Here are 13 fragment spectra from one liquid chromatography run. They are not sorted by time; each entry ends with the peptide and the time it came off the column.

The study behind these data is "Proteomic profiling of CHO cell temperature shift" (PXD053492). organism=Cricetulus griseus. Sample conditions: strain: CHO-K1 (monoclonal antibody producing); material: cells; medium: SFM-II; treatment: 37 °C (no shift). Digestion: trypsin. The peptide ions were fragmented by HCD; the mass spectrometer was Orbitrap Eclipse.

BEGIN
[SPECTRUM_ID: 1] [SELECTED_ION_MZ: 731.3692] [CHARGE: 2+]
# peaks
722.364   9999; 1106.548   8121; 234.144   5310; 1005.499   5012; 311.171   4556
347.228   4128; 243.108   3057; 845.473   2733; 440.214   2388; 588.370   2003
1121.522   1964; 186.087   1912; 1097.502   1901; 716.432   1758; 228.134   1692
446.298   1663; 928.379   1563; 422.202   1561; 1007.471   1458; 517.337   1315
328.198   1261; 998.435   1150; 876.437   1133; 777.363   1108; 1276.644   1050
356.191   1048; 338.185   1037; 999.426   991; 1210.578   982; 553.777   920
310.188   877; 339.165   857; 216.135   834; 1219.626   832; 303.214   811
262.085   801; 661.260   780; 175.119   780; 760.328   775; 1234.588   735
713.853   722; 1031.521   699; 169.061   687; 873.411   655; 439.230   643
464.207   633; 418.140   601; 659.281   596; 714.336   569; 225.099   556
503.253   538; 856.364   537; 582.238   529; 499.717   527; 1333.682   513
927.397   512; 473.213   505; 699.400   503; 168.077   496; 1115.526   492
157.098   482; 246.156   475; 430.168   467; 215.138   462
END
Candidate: QGGITC(+57.02)EQAAVISK
How sure: very strong, 99%
Fragment assignments: 168.077 b2-H2O, 169.061 b2-NH3, 186.087 b2, 215.138 int. IT, 216.135 y2-H2O, 225.099 b3-H2O, 228.134 int. GGI, 234.144 y2, 243.108 b3, 262.085 int. TC(+57.02), 328.198 a4, 338.185 b4-H2O, 339.165 b4-NH3, 347.228 y3, 356.191 b4, 418.140 int. C(+57.02)EQ, 439.230 b5-H2O, 440.214 b5-NH3, 446.298 y4, 503.253 y9^2, 517.337 y5, 553.777 y10^2, 588.370 y6, 699.400 y7-NH3, 716.432 y7, 722.364 parent-H2O^2, 845.473 y8, 856.364 b8-H2O, 927.397 b9-H2O, 928.379 b9-NH3, 998.435 b10-H2O, 999.426 b10-NH3, 1005.499 y9, 1097.502 b11-H2O, 1106.548 y10, 1115.526 b11, 1210.578 b12-H2O, 1219.626 y11, 1276.644 y12, 1333.682 y13
RT (min): 51.3

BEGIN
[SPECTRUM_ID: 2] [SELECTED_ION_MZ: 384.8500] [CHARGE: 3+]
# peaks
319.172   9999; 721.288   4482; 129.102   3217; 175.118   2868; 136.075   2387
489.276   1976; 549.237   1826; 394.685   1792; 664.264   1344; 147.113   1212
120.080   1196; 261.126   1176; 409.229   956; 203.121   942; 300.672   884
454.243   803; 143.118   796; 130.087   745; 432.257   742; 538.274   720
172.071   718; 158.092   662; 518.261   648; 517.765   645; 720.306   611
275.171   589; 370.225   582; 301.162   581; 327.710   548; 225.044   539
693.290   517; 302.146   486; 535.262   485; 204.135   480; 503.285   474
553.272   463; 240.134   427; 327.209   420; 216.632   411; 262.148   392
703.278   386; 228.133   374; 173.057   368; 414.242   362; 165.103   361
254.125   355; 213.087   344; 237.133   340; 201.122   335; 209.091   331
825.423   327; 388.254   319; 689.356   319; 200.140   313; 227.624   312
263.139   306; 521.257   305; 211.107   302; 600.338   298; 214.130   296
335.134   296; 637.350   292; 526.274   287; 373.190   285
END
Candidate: GRGDYDGIGSR
How sure: very strong, 99%
Fragment assignments: 136.075 immonium Y, 158.092 y1-NH3, 173.057 int. GD, 175.118 y1, 214.130 b2, 216.632 y4^2, 228.133 int. GIG, 254.125 b3-NH3, 262.148 y2, 301.162 y3-H2O, 302.146 y3-NH3, 319.172 y3, 414.242 y4-H2O, 432.257 y4, 489.276 y5, 549.237 b5, 664.264 b6, 693.290 a7, 703.278 b7-H2O, 721.288 b7
RT (min): 26.6

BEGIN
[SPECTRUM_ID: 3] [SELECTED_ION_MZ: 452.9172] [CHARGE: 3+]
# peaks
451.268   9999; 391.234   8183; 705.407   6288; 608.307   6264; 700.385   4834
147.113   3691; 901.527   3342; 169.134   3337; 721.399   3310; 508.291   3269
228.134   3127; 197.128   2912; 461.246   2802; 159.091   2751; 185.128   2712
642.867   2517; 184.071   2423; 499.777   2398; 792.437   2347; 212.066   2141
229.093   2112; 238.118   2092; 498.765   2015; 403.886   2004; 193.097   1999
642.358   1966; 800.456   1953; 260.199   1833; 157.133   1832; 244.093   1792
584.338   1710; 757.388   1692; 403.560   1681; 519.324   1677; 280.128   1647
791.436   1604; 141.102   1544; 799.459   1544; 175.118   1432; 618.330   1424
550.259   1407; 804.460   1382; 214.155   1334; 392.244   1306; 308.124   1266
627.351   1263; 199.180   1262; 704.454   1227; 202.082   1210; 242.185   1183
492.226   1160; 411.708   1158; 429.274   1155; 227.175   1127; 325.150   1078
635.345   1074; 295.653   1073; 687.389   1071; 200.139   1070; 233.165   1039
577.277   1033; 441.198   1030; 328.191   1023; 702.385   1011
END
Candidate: NNLNPVWKPFK
How sure: very strong, 99%
Fragment assignments: 147.113 y1, 159.091 immonium W, 212.066 b2-NH3, 229.093 b2, 325.150 b3-NH3, 391.234 y3, 451.268 y7^2, 499.777 y8-NH3^2, 508.291 y8^2, 519.324 y4, 705.407 y5, 901.527 y7
RT (min): 66.5

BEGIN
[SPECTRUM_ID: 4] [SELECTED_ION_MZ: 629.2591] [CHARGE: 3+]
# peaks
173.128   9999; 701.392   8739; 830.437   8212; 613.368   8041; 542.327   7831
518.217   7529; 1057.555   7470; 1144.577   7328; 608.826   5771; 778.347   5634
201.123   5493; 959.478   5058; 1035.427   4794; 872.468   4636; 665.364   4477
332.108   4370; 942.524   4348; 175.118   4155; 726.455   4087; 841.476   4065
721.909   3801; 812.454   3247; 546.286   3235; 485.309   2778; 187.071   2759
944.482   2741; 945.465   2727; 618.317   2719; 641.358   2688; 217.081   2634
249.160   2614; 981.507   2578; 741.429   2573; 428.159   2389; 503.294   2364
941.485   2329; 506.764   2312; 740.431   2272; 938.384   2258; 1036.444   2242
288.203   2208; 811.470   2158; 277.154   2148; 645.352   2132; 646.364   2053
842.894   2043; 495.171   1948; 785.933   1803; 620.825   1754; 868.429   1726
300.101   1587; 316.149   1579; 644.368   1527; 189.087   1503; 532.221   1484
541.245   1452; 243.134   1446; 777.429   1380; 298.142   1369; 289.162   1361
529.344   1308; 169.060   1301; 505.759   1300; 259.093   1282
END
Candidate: TDDYLDQPC(+57.02)C(+57.02)DTINR
How sure: very strong, 99%
Fragment assignments: 175.118 y1, 189.087 a2, 217.081 b2, 289.162 y2, 332.108 b3, 495.171 b4, 503.294 y4, 518.217 y8^2, 618.317 y5, 778.347 y6, 938.384 y7, 1035.427 y8
Another precursor seems to contribute: LRELEVAEGGGQVELER, 3+, precursor 628.66. Ions: 546.286 y4, 641.358 b5, 645.352 y5, 740.431 b6, 830.437 y7, 944.482 y9
RT (min): 65.9

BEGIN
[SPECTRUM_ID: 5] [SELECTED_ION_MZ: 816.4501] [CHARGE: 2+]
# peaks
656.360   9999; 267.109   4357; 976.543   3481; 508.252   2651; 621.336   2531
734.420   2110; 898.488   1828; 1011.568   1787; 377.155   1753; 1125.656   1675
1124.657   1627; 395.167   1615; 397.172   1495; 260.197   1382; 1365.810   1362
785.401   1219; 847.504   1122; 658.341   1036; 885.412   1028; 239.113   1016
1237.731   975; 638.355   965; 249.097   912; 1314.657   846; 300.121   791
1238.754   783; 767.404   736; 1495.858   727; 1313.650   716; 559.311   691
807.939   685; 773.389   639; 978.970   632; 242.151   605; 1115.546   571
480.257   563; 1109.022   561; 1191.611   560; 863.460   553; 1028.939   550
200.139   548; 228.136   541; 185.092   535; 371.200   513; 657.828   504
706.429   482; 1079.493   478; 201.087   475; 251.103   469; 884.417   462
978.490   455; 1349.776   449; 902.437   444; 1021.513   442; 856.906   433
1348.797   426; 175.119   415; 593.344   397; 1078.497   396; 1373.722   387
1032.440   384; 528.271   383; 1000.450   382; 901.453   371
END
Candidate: HEQILILEPPSDLK
How sure: very strong, 99%
Fragment assignments: 185.092 int. PS, 239.113 a2, 242.151 int. QI, 249.097 b2-H2O, 260.197 y2, 267.109 b2, 300.121 int. PSD, 377.155 b3-H2O, 395.167 b3, 397.172 int. PPSD, 480.257 a4, 508.252 b4, 559.311 y5, 593.344 a5, 621.336 b5, 638.355 y6-H2O, 656.360 y6, 706.429 a6, 734.420 b6, 785.401 y7, 807.939 parent-NH3^2, 847.504 b7, 898.488 y8, 976.543 b8, 1011.568 y9, 1124.657 y10, 1125.656 y10+i, 1237.731 y11, 1365.810 y12
RT (min): 82.6

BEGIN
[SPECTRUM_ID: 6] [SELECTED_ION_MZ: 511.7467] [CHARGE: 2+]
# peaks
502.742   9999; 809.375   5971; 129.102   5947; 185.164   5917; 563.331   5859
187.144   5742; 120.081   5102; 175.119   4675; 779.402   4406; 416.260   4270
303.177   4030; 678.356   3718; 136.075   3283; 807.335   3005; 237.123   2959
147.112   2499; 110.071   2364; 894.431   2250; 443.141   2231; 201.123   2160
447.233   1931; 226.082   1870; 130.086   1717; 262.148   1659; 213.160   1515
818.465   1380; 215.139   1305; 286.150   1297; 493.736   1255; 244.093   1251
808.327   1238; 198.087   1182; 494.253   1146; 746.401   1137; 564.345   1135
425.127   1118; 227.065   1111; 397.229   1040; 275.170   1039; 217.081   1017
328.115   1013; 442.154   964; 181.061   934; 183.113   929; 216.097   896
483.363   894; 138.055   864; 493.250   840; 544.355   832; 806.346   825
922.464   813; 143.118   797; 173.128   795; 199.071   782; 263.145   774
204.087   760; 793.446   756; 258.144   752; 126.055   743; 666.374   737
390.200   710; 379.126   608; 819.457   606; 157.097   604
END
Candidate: QDTDFIQR
How sure: very strong, 99%
Fragment assignments: 120.081 immonium F, 175.119 y1, 199.071 int. DT-H2O, 216.097 a2, 217.081 int. DT, 226.082 b2-H2O, 227.065 b2-NH3, 244.093 b2, 286.150 y2-NH3, 303.177 y2, 328.115 b3-NH3, 390.200 y6^2, 416.260 y3, 442.154 b4-H2O, 443.141 b4-NH3, 502.742 parent-H2O^2, 563.331 y4, 678.356 y5, 779.402 y6, 894.431 y7
RT (min): 46.6

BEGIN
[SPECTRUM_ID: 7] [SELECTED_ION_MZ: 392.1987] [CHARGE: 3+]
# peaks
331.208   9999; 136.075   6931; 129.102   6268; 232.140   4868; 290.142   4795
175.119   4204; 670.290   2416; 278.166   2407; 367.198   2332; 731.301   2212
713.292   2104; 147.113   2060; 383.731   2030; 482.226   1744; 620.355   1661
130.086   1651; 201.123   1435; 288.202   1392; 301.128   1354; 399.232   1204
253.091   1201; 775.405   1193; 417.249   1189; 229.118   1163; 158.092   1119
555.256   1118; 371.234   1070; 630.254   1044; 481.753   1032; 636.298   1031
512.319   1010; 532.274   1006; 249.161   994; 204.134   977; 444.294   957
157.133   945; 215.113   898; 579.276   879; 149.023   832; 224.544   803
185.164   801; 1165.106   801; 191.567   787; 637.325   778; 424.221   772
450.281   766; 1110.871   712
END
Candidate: VYHDDTLVGR
How sure: very strong, 99%
Fragment assignments: 136.075 immonium Y, 158.092 y1-NH3, 175.119 y1, 215.113 y2-NH3, 232.140 y2, 331.208 y3, 444.294 y4, 630.254 b5, 713.292 b6-H2O, 731.301 b6, 775.405 y7
RT (min): 35.7

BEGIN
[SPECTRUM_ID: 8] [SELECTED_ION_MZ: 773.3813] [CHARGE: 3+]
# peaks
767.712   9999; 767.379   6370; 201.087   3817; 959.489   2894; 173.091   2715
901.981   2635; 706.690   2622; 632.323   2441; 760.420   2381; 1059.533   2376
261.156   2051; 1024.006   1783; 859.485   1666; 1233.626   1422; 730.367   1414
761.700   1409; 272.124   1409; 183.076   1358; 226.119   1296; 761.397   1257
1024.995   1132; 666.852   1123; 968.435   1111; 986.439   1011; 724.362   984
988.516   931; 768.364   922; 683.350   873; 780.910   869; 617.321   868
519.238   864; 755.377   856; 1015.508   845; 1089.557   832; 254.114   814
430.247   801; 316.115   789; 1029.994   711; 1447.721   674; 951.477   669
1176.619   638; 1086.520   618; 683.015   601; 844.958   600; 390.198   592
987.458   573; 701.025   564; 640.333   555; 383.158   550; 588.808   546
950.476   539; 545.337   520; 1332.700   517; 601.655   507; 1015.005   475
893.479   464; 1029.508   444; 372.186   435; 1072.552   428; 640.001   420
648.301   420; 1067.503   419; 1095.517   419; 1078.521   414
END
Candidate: EAAEDGGKLDVGSTEVKLEENK
How sure: very strong, 99%
Fragment assignments: 173.091 a2, 183.076 b2-H2O, 201.087 b2, 254.114 b3-H2O, 261.156 y2, 272.124 b3, 316.115 int. AED, 372.186 y3-H2O, 383.158 b4-H2O, 390.198 y3, 430.247 y7^2, 519.238 y4, 588.808 y10^2, 617.321 y11^2, 632.323 y5, 666.852 y12^2, 683.015 y19^3, 683.350 y19^3+i, 706.690 y20^3, 724.362 y13^2, 730.367 y21^3, 760.420 y6, 767.379 parent-H2O^3, 767.712 parent-NH3^3, 780.910 y14^2, 844.958 y15^2, 859.485 y7, 893.479 y17-NH3^2, 901.981 y17^2, 950.476 y18-H2O^2, 959.489 y18^2, 968.435 b10-H2O, 986.439 b10, 988.516 y8, 1015.005 y19-H2O^2, 1015.508 y19-NH3^2, 1024.006 y19^2, 1029.508 b20^2, 1059.533 y20^2, 1067.503 b11-H2O, 1072.552 y9-NH3, 1086.520 b21^2, 1176.619 y10, 1233.626 y11, 1332.700 y12, 1447.721 y13
RT (min): 56.0

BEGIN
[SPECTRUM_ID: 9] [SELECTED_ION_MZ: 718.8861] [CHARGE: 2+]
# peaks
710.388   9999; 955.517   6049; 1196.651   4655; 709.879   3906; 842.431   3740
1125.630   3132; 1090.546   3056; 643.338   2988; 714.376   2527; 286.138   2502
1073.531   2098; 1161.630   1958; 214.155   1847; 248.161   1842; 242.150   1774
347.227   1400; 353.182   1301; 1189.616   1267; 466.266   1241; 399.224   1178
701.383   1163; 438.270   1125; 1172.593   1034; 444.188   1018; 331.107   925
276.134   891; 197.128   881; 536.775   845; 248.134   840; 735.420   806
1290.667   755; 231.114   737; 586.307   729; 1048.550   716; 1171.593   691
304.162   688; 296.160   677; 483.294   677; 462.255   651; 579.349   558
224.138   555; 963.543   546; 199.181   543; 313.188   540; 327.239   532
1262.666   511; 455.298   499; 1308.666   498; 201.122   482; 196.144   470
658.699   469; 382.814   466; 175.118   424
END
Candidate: QFLFRPWDVTK
How sure: very strong, 99%
Fragment assignments: 248.161 y2, 276.134 b2, 347.227 y3, 462.255 y4, 536.775 b8-H2O^2, 586.307 b9-H2O^2, 709.879 parent-H2O^2, 1048.550 y8, 1073.531 b8-NH3, 1090.546 b8, 1161.630 y9, 1171.593 b9-H2O, 1172.593 b9-NH3, 1189.616 b9, 1262.666 a10, 1290.667 b10
RT (min): 88.7

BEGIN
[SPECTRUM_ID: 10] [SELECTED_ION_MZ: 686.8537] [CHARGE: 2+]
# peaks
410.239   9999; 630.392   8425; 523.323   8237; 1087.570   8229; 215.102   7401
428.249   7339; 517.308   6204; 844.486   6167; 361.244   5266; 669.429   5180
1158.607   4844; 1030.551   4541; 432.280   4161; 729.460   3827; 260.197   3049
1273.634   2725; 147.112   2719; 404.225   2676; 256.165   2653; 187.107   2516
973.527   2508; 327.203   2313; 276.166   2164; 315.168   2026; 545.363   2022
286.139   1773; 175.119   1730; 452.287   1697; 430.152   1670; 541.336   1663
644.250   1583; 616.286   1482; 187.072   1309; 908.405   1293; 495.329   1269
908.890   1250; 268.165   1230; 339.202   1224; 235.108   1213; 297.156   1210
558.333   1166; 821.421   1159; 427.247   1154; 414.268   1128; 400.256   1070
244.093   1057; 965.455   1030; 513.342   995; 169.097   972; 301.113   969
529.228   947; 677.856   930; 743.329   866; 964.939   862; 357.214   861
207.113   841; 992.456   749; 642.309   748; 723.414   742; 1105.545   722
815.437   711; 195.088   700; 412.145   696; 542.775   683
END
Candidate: VDAGGEDVILQTR
How sure: very strong, 99%
Fragment assignments: 175.119 y1, 187.072 int. DA, 187.107 a2, 215.102 b2, 244.093 int. DAG, 276.166 y2, 286.139 b3, 301.113 int. DAGG, 404.225 y3, 517.308 y4, 529.228 b6, 630.392 y5, 644.250 b7, 677.856 parent-H2O^2, 729.460 y6, 844.486 y7, 973.527 y8, 1030.551 y9, 1087.570 y10, 1158.607 y11, 1273.634 y12
RT (min): 65.8

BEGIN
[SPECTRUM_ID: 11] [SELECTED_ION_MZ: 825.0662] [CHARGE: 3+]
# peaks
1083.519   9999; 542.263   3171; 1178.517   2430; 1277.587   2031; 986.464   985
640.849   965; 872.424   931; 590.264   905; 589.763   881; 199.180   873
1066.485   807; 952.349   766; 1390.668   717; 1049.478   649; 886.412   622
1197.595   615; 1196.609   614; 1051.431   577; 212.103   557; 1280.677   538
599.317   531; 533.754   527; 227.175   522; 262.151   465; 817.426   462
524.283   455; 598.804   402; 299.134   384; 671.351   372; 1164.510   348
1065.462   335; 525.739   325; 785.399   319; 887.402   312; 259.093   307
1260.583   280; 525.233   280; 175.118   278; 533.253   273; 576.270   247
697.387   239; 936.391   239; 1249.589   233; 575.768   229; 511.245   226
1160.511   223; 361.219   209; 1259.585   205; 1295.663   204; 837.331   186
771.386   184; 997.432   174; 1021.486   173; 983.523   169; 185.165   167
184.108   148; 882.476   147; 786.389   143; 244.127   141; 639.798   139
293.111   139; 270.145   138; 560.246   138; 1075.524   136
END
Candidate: IIDKEGDDYEVIPNSNFYVSR
How sure: very strong, 99%
Fragment assignments: 175.118 y1, 184.108 int. PN-CO, 199.180 a2, 212.103 int. PN, 227.175 b2, 244.127 int. DK, 262.151 y2, 293.111 int. YE, 299.134 int. PNS, 361.219 y3, 524.283 y4, 533.253 y9-H2O^2, 533.754 y9-NH3^2, 542.263 y9^2, 560.246 int. PNSNF, 589.763 b10^2, 590.264 b10^2+i, 598.804 y10^2, 671.351 y5, 771.386 b7, 785.399 y6, 872.424 y7, 886.412 b8, 986.464 y8, 1021.486 a9, 1049.478 b9, 1083.519 y9, 1160.511 b10-H2O, 1178.517 b10, 1196.609 y10, 1249.589 a11, 1259.585 b11-H2O, 1260.583 b11-H2O+i, 1277.587 b11, 1295.663 y11, 1390.668 b12
RT (min): 85.5

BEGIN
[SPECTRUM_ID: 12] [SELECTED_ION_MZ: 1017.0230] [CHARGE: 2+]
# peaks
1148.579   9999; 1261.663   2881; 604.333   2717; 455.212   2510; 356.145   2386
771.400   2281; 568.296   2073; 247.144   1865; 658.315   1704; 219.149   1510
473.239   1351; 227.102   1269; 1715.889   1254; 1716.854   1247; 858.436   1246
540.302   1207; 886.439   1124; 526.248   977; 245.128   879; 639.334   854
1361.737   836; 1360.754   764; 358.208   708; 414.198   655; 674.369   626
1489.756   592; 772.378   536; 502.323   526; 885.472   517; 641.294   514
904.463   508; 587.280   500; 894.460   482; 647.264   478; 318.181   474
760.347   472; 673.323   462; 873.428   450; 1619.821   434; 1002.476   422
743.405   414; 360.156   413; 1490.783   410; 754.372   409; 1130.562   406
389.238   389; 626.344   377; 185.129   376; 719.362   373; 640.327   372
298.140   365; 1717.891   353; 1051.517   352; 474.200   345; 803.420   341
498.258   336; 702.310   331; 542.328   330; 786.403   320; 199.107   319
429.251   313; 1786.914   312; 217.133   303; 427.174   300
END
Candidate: FVAPEEVLPFTEGDILEK
How sure: very strong, 99%
Fragment assignments: 199.107 int. PE-CO, 217.133 int. PF-CO, 219.149 a2, 227.102 int. PE, 245.128 int. PF, 247.144 b2, 298.140 int. APE, 318.181 b3, 356.145 int. PEE, 389.238 y3, 455.212 int. PEEV, 502.323 y4, 568.296 int. PEEVL, 647.264 int. PFTEGD, 673.323 b6, 674.369 y6, 754.372 b7-H2O, 772.378 b7, 786.403 y7-NH3, 803.420 y7, 858.436 y15^2, 885.472 b8, 886.439 y8-H2O, 904.463 y8, 1051.517 y9, 1130.562 y10-H2O, 1148.579 y10, 1261.663 y11, 1360.754 y12, 1489.756 y13, 1715.889 y15, 1786.914 y16
RT (min): 121.2

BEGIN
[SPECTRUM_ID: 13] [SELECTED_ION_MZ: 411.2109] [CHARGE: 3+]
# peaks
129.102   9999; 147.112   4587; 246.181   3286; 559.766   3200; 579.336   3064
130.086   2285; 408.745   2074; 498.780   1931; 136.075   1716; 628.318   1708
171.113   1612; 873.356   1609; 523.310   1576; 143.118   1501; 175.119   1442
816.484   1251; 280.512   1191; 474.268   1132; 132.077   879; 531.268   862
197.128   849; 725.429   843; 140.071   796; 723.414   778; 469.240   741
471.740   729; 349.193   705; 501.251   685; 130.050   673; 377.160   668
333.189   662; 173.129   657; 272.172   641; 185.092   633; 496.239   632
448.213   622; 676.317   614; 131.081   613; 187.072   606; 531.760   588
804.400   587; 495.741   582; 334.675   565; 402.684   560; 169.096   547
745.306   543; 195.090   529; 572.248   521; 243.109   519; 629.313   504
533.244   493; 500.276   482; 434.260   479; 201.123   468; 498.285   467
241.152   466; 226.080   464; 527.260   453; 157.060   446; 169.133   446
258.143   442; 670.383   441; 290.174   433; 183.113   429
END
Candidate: LGAGEKDAEDVK
How sure: very strong, 99%
Fragment assignments: 129.102 y1-H2O, 130.086 y1-NH3, 143.118 a2, 147.112 y1, 171.113 b2, 246.181 y2, 495.741 y9^2, 496.239 y9^2+i, 531.268 y10^2, 559.766 y11^2, 676.317 y6, 804.400 y7
RT (min): 24.3